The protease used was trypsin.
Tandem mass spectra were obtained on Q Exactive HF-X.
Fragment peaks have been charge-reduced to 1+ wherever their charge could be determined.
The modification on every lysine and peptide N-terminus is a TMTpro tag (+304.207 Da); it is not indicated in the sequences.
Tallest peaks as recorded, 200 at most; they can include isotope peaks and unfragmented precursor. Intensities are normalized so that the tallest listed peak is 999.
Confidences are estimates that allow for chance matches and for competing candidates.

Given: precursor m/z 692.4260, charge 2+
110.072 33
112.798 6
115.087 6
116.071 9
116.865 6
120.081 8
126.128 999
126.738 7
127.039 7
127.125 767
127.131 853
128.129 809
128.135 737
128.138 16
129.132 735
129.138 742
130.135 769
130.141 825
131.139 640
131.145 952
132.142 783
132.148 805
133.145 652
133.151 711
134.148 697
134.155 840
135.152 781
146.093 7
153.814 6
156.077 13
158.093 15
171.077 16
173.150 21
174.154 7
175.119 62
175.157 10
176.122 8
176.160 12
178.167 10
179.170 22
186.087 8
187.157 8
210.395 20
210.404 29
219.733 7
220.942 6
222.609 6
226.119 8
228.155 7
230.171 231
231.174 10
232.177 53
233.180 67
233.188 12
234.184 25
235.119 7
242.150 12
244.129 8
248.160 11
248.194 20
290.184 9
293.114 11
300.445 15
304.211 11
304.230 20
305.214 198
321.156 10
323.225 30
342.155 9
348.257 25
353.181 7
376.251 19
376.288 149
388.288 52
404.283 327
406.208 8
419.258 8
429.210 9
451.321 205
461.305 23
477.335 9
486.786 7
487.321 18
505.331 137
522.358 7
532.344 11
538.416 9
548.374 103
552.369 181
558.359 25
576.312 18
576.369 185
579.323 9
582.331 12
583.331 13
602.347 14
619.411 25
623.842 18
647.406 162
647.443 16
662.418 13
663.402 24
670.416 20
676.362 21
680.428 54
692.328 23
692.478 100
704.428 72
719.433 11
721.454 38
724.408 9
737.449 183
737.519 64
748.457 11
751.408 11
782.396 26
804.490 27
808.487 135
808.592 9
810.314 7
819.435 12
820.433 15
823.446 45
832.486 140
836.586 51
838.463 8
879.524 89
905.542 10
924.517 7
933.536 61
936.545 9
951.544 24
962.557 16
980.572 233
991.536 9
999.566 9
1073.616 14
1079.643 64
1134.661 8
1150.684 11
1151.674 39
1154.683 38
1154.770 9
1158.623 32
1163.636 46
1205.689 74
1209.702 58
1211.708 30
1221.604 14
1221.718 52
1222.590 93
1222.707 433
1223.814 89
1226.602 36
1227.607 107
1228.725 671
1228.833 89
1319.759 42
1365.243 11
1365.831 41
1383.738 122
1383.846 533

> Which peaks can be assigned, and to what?
451.321 y1+ +K, 552.369 y2+ +T, 680.428 y3+ +Q, 737.449 y4+ +G, 808.487 y5+ +A, 879.524 y6+ +A, 980.572 y7+ +T, 404.283 b1+ +V, 505.331 b2+ +T, 576.369 b3+ +A, 647.406 b4+ +A, 704.428 b5+ +G, 832.486 b6+ +Q, 933.536 b7+ +T, 662.418 y3-H2O+, 663.402 y3-NH3+, 719.433 y4-H2O+, 962.557 y7-H2O+, 487.321 b2-H2O+, 558.359 b3-H2O+, 376.288 a1+, 477.335 a2+, 548.374 a3+, 619.411 a4+, 804.490 a6+, 905.542 a7+, 1383.846 parent+, 226.119 int. TAA-H2O, 244.129 int. TAA, 305.214 tag ion, 126.128 reporter, 127.125 reporter, 127.131 reporter, 128.129 reporter, 128.135 reporter, 128.138 reporter, 129.132 reporter, 129.138 reporter, 130.135 reporter, 130.141 reporter, 131.139 reporter, 131.145 reporter, 132.142 reporter, 132.148 reporter, 133.145 reporter, 133.151 reporter, 134.148 reporter, 134.155 reporter, 135.152 reporter

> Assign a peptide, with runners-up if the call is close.
VTAAGQTK, confident, 99%

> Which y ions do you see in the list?
y1, y2, y3, y4, y5, y6 and y7.